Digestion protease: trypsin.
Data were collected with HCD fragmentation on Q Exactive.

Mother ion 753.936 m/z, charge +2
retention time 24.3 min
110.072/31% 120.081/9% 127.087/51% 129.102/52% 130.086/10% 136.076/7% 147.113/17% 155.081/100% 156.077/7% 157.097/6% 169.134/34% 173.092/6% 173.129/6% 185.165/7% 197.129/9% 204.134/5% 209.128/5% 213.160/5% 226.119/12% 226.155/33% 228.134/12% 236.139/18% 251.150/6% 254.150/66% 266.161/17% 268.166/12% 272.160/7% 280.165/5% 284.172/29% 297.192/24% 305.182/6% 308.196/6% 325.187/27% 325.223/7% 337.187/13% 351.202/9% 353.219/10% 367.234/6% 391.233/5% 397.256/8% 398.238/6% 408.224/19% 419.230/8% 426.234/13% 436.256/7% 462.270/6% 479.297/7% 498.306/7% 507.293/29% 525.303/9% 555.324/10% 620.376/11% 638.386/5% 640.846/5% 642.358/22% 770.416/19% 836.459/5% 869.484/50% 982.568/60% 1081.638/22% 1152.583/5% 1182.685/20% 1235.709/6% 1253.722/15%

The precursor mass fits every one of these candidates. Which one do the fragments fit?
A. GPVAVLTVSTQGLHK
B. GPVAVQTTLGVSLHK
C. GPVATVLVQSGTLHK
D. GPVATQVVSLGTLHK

Option C: GPVATVLVQSGTLHK. How many b and y ions match? 11 for A, 8 for B, 18 for C and 12 for D.

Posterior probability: 99%
Fragment ions:
mz,ion
147.113,y1
284.172,y2
397.256,y3
498.306,y4
555.324,y5
642.358,y6
770.416,y7
869.484,y8
982.568,y9
1081.638,y10
1182.685,y11
1253.722,y12
155.081,b2
254.150,b3
325.187,b4
426.234,b5
525.303,b6
638.386,b7
129.102,y1-H2O
130.086,y1-NH3
266.161,y2-H2O
1235.709,y12-H2O
236.139,b3-H2O
408.224,b5-H2O
507.293,b6-H2O
620.376,b7-H2O
127.087,a2
226.155,a3
297.192,a4
398.238,a5
169.134,int(PV-CO)
173.092,int(AT)
185.165,int(VL-CO)
197.129,int(PV)
213.160,int(VL)
228.134,int(VQ)
251.150,int(LH)
268.166,int(PVA)
272.160,int(VAT)
110.072,H immonium